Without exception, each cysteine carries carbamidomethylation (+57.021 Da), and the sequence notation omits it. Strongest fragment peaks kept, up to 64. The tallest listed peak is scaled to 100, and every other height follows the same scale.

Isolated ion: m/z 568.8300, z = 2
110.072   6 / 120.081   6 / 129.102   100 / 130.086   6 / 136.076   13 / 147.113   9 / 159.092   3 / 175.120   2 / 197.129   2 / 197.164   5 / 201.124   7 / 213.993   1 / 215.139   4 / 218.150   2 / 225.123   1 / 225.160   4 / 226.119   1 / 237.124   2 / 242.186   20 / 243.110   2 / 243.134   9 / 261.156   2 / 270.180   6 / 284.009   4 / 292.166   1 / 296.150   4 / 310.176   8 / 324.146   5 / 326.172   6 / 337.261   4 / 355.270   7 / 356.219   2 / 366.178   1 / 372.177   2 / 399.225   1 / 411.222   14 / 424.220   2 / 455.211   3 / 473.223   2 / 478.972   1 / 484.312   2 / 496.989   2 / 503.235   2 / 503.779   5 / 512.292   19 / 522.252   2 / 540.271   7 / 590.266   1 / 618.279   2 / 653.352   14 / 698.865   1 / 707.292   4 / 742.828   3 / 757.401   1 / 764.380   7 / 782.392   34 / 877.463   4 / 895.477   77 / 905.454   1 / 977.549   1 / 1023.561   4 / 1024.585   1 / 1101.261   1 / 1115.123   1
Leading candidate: LKIELETYK
How sure: secure, 99%
Not ruled out: -
PTMs: none | Calculated monoisotopic mass: 1135.6489 Da | Protein: Coiled-coil domain-containing protein 6 (CCDC6, Q16204) | Species: Homo sapiens | Neutral mass: 1135.645 Da | Order taken from the database: none
Identified fragments: y1-H2O (129.102); y7 (895.477); y6 (782.392); b2 (242.186); y8++ (512.292); y5 (653.352); y3 (411.222); immonium Y (136.076); internal-IE (243.134); y1 (147.113); y2 (310.176); y4 (540.271); b3 (355.270); y6-H2O (764.380); y1-NH3 (130.086); y8-NH3++ (503.779); internal-IE-CO (215.139); b3-H2O (337.261); y7-H2O (877.463); b2-NH3 (225.160); internal-ELET (473.223); internal-IEL (356.219); y4-H2O (522.252); internal-ELE (372.177); b4 (484.312); y2-H2O (292.166); internal-IE-H2O (225.123)

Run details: Origin (species): Homo sapiens. How were the ions fragmented? By HCD.